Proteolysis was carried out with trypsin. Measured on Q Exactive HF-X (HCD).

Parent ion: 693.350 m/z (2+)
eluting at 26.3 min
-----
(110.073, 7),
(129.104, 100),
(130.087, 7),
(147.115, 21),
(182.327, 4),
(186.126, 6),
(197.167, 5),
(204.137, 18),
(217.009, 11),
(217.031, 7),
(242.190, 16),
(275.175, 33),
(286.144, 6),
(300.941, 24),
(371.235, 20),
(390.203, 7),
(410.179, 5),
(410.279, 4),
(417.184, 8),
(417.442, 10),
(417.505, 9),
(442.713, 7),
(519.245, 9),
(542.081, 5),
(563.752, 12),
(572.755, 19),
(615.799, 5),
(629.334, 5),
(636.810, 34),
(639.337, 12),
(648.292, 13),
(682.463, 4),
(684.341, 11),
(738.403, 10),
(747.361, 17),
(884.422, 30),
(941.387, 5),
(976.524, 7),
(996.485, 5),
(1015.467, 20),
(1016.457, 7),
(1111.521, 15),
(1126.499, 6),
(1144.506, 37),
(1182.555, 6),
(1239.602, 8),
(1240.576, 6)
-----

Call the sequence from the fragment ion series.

Precursor at m/z 693.350 and 2+, hence neutral mass 1384.685 Da.

y series, read from the C-terminus, beginning at water plus a proton (19.018):
y1 147.115: +128.097 = K
y2 204.137: +57.022 = G
y3 275.175: +71.038 = A
y4 390.203: +115.028 = D
y5 519.245: +129.042 = E
y6 648.292: +129.047 = E
y7 747.361: +99.069 = V
y8 884.422: +137.061 = H
y9 1015.467: +131.045 = M
y10 1144.506: +129.039 = E
Spacing between the final y ion and MH+: 241.19 = maybe K + L/I; order not shown

b series (read from the N-terminus; start 1.007, a proton):
b2 242.190: +241.183 = maybe K + L/I; order not shown
b3 371.235: +129.045 = E
b5 639.337: +268.102 = maybe H + M; order not shown
b6 738.403: +99.066 = V
b8 996.485: +258.082 = a mass that would fit E + E
b9 1111.521: +115.036 = D
b10 1182.555: +71.034 = A
MH+ - H2O - last b ion: 185.13 = maybe G + K; order not shown

So far the sequence reads [241.183]EMHVEEDAGK, with masses in place of the unread parts.

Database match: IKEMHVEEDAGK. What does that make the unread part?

- IK: calculated 241.179, observed 241.183
The peptide's calculated mass is 1384.666 Da.

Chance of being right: 99%
Peak labels: 110.073: immonium H, 129.104: y1-18, 130.087: y1-17, 147.115: y1, 186.126: y2-18, 204.137: y2, 242.190: b2, 275.175: y3, 371.235: b3, 390.203: y4, 442.713: y8^2, 519.245: y5, 563.752: y10-18^2, 572.755: y10^2, 636.810: y11^2, 639.337: b5, 648.292: y6, 684.341: prec-18^2, 738.403: b6, 747.361: y7, 884.422: y8, 996.485: b8, 1015.467: y9, 1111.521: b9, 1126.499: y10-18, 1144.506: y10, 1182.555: b10